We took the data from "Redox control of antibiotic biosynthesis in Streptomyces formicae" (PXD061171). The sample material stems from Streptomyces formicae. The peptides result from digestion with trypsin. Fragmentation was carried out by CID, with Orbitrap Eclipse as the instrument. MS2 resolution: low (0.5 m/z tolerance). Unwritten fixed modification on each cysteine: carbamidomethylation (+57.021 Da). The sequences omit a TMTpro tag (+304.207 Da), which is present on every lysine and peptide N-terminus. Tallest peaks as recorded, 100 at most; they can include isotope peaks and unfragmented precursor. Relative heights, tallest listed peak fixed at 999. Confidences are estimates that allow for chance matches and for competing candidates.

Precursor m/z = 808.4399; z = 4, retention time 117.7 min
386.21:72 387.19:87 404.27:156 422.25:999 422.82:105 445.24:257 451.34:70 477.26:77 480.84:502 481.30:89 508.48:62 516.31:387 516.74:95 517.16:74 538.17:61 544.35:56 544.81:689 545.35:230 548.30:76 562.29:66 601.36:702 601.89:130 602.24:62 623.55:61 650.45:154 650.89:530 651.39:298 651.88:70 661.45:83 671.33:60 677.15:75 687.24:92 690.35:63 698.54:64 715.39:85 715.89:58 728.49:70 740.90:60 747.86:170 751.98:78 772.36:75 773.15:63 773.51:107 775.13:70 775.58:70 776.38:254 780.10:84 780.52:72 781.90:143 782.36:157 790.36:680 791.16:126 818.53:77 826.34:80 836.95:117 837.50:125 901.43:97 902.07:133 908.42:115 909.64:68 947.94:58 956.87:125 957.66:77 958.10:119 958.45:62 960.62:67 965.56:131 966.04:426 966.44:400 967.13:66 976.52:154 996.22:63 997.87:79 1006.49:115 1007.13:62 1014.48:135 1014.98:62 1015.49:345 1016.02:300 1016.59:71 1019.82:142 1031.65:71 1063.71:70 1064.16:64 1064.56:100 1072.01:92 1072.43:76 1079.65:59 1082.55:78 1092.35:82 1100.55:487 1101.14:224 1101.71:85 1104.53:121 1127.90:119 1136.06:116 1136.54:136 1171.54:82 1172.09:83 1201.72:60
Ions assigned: 818.53 -> y7 | 976.52 -> y9 | 1104.53 -> y11 | 836.95 -> y17^2 | 966.04 -> y19^2 | 1015.49 -> y20^2 | 1072.01 -> y21^2 | 1100.55 -> y22^2 | 1136.54 -> y23^2 | 1172.09 -> y24^2 | 477.26 -> b2 | 661.45 -> b4 | 776.38 -> b5 | 960.62 -> b7 | 1031.65 -> b8 | 1201.72 -> b10 | 908.42 -> b16^2 | 1014.48 -> b18^2 | 562.29 -> a3 | 901.43 -> y18^2 or y8-H2O
Candidate: TAIADLAAGLVEEGEAIVVGAGTTTQELAR (high)
Modifications: only the fixed ones; Precursor error: -1.9 ppm; Bond coverage: 15 of 29; Source protein: Putative DeoR-family transcriptional regulator (KY5_5053, A0A291QED3); Precursor neutral mass: 3229.730 Da